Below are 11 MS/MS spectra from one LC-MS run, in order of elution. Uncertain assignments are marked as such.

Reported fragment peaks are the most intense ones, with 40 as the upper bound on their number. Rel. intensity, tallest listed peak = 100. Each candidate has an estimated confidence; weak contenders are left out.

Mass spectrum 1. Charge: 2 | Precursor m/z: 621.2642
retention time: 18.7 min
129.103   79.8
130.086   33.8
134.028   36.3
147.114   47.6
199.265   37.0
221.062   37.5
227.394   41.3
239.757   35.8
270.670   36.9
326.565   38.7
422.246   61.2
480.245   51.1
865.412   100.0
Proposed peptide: C[Carboxymethyl]SQSNNQFQK
Chance of being right: 90%
PTMs: carboxymethylation on C1
Mass error: -0.3 ppm
Organism: Mus musculus
Order not shown by the fragments: C1-Q3, S4-Q7, F8-Q9
Peak assignments: 147.114 y1 | 422.246 y3 | 865.412 y7 | 129.103 y1-H2O | 130.086 y1-NH3 | 134.028 a1 | 221.062 a2

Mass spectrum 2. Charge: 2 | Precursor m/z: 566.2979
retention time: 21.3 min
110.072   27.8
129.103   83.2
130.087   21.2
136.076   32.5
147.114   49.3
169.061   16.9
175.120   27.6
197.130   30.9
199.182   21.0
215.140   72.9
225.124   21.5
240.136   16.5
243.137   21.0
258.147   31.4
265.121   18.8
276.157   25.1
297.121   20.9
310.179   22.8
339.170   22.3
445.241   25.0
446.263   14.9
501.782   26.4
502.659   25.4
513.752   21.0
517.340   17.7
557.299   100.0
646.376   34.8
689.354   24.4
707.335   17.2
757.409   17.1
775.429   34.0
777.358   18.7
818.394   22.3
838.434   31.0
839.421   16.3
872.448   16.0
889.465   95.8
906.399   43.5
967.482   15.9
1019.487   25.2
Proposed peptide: ELNEEKLEK
Chance of being right: 99%
PTMs: none
Mass error: -0.6 ppm
Organism: Mus musculus
Order not shown by the fragments: K6-L7
Peak assignments: 147.114 y1 | 276.157 y2 | 517.340 y4 | 646.376 y5 | 775.429 y6 | 889.465 y7 | 445.241 y7++ | 501.782 y8++ | 243.137 b2 | 129.103 y1-H2O | 130.087 y1-NH3 | 258.147 y2-H2O | 757.409 y6-H2O | 872.448 y7-NH3 | 225.124 b2-H2O | 339.170 b3-H2O | 838.434 b7-H2O | 839.421 b7-NH3 | 967.482 b8-H2O | 215.140 a2 | 557.299 precursor-H2O++

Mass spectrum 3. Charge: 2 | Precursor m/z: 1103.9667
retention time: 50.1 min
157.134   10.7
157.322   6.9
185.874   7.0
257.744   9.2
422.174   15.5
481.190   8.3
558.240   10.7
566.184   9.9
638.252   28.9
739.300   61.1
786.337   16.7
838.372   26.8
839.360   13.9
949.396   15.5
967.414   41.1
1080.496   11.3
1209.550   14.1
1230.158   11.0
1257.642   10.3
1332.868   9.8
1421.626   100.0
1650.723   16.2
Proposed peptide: AIEDEGGNPDEIEVTSEC[Carboxymethyl]NK
Chance of being right: 90%
PTMs: carboxymethylation on C18
Mass error: -1.4 ppm
Organism: Mus musculus
Order not shown by the fragments: A1-E5, G6-N8, P9-D10, S16-E17, C18-K20
Peak assignments: 422.174 y3 | 638.252 y5 | 739.300 y6 | 838.372 y7 | 967.414 y8 | 1080.496 y9 | 1209.550 y10 | 1421.626 y12 | 558.240 b5 | 786.337 b8 | 949.396 y8-H2O | 157.134 a2

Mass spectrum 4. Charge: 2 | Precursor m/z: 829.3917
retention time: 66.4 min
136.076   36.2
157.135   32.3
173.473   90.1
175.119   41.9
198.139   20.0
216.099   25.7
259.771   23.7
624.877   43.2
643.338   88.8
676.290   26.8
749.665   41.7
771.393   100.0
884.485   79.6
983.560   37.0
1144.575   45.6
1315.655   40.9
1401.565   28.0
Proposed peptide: AGDVGNC[Carboxymethyl]VLGAPQWGR
Chance of being right: 90%
PTMs: carboxymethylation on C7
Mass error: +0.6 ppm
Organism: Mus musculus
Order not shown by the fragments: A1-V4, G5-N6, G10-A11, P12-G15
Peak assignments: 175.119 y1 | 643.338 y5 | 771.393 y7 | 884.485 y8 | 983.560 y9 | 1144.575 y10 | 1315.655 y12 | 216.099 a3

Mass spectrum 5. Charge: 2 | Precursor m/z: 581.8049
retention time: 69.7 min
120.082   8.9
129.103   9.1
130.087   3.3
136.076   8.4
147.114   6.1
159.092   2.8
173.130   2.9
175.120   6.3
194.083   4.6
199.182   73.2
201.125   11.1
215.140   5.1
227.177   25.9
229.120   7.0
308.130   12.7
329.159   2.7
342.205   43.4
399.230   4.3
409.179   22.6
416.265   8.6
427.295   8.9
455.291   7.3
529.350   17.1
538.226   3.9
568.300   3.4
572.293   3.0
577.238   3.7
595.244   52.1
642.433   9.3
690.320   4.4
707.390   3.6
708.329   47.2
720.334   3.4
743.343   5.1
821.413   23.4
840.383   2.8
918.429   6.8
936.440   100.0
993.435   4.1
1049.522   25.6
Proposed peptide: ILDILGETC[Carboxymethyl]K
Chance of being right: 99%
PTMs: carboxymethylation on C9
Mass error: +0.1 ppm
Order not shown by the fragments: none
Peak assignments: 147.114 y1 | 308.130 y2 | 409.179 y3 | 538.226 y4 | 595.244 y5 | 708.329 y6 | 821.413 y7 | 936.440 y8 | 1049.522 y9 | 227.177 b2 | 342.205 b3 | 455.291 b4 | 129.103 y1-H2O | 130.087 y1-NH3 | 577.238 y5-H2O | 690.320 y6-H2O | 918.429 y8-H2O | 199.182 a2 | 427.295 a4 | 201.125 int(LD-CO) | 229.120 int(LD) | 399.230 int(DILG)

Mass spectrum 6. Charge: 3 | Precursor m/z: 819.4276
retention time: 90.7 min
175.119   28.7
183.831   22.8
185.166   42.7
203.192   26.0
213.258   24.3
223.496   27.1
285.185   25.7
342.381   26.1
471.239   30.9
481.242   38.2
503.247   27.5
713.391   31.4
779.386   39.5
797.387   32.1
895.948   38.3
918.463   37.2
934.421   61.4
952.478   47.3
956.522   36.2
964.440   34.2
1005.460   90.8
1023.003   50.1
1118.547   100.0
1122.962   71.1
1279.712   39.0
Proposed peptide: KGLIAAIC[Carboxymethyl]AGPTALLAHEVGFGC[Carboxymethyl]K
Chance of being right: 90%
PTMs: carboxymethylation on C8 and carboxymethylation on C23
Mass error: +0.3 ppm
Organism: Mus musculus
Order not shown by the fragments: K1-I4, A5-A9, P11-L14, H17-K24
Peak assignments: 934.421 y8 | 1005.460 y9 | 1118.547 y10 | 779.386 y15++ | 1023.003 y20++ | 956.522 b10

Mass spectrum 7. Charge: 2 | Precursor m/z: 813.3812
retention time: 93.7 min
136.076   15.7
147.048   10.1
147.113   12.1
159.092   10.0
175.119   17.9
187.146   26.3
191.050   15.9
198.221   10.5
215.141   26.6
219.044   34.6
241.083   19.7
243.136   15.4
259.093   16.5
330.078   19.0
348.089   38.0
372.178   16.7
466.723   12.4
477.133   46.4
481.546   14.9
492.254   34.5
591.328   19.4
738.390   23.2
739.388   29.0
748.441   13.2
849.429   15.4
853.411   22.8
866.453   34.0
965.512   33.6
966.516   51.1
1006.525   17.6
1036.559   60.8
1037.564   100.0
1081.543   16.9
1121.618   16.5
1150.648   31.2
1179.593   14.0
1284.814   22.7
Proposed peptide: C[Carboxymethyl]GEEIAVQFVDMVK
Chance of being right: 99%
PTMs: carboxymethylation on C1
Mass error: +0.1 ppm
Organism: Mus musculus
Order not shown by the fragments: C1-G2, D11-V13
Peak assignments: 147.113 y1 | 492.254 y4 | 591.328 y5 | 738.390 y6 | 866.453 y7 | 965.512 y8 | 1036.559 y9 | 219.044 b2 | 348.089 b3 | 477.133 b4 | 849.429 y7-NH3 | 330.078 b3-H2O | 191.050 a2 | 215.141 int(EI-CO) | 241.083 int(EE-H2O) | 243.136 int(EI) | 259.093 int(EE) | 372.178 int(EEI)

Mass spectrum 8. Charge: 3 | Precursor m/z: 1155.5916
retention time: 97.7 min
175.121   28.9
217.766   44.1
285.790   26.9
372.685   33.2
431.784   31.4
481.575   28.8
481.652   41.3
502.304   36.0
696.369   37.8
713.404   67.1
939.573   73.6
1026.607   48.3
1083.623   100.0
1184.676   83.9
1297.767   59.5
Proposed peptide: FLGAPNLPVYTVDC[Carboxymethyl]SSSGTSILTGSPIQVQNIK
Chance of being right: 60%
Peak assignments: 502.304 y4 | 939.573 y8 | 1026.607 y9 | 1083.623 y10 | 1184.676 y11 | 1297.767 y12 | 713.404 b7

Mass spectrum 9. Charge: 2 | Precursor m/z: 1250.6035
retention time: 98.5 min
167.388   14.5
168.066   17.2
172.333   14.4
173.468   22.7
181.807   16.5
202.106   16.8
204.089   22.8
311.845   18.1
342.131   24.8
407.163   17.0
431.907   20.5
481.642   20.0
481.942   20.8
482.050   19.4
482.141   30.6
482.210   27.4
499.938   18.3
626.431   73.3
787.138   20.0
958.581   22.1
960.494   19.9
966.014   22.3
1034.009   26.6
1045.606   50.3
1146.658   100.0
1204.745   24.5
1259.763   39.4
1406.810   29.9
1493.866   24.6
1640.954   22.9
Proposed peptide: AFTNPEDAC[Carboxymethyl]SFITSANFPALVVK
Chance of being right: 90%
PTMs: carboxymethylation on C9
Mass error: -2.7 ppm
Organism: Mus musculus
Order not shown by the fragments: A1-N4, P5-C9, A15-F17, P18-K23
Peak assignments: 626.431 y6 | 958.581 y9 | 1045.606 y10 | 1146.658 y11 | 1259.763 y12 | 1406.810 y13 | 1493.866 y14 | 1034.009 y19++ | 342.131 int(PED)

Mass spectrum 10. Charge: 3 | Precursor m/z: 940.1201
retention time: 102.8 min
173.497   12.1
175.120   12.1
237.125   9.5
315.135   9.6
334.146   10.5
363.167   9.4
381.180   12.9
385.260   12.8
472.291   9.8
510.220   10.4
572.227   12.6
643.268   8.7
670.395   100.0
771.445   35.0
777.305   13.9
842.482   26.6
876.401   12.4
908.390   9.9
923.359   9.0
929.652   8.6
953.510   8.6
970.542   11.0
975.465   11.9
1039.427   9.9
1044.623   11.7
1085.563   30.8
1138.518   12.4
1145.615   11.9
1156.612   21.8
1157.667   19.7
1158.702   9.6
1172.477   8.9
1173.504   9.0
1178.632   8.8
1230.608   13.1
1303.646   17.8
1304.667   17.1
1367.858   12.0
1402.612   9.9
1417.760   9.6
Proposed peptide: YTPC[Carboxymethyl]GAGSYTIMVLFADQATPTSPIR
Chance of being right: 90%
PTMs: carboxymethylation on C4
Mass error: +1.1 ppm
Organism: Mus musculus
Order not shown by the fragments: Y1-V13, L14-F15, P21-T22, P24-I25
Peak assignments: 175.120 y1 | 385.260 y3 | 472.291 y4 | 670.395 y6 | 771.445 y7 | 842.482 y8 | 970.542 y9 | 1085.563 y10 | 1156.612 y11 | 1402.612 b13 | 953.510 y9-NH3 | 777.305 b8-H2O | 237.125 a2 | 315.135 int(ADQ) | 334.146 int(FAD)

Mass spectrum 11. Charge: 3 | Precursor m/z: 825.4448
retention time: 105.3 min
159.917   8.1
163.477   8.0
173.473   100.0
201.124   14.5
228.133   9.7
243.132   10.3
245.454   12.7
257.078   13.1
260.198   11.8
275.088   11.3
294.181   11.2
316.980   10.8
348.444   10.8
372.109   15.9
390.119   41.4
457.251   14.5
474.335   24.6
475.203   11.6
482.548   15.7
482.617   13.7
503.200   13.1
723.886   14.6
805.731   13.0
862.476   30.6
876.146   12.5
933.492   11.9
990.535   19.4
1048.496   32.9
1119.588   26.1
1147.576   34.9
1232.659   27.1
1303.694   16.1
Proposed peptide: VNTSSALANISLALEQGC[Carboxymethyl]AVTLLK
Chance of being right: 90%
PTMs: carboxymethylation on C18
Mass error: +1.1 ppm
Order not shown by the fragments: V1-L12, G17-V20, T21-L22, L23-K24
Peak assignments: 260.198 y2 | 474.335 y4 | 862.476 y8 | 990.535 y9 | 1119.588 y10 | 1232.659 y11 | 1303.694 y12

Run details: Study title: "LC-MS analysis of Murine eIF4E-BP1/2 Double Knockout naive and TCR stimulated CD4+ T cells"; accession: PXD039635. Sample species: Mus musculus. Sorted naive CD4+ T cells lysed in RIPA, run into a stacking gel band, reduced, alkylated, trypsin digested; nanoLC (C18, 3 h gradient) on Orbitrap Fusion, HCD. Protein cleavage by trypsin. Acquisition was done on Orbitrap Fusion.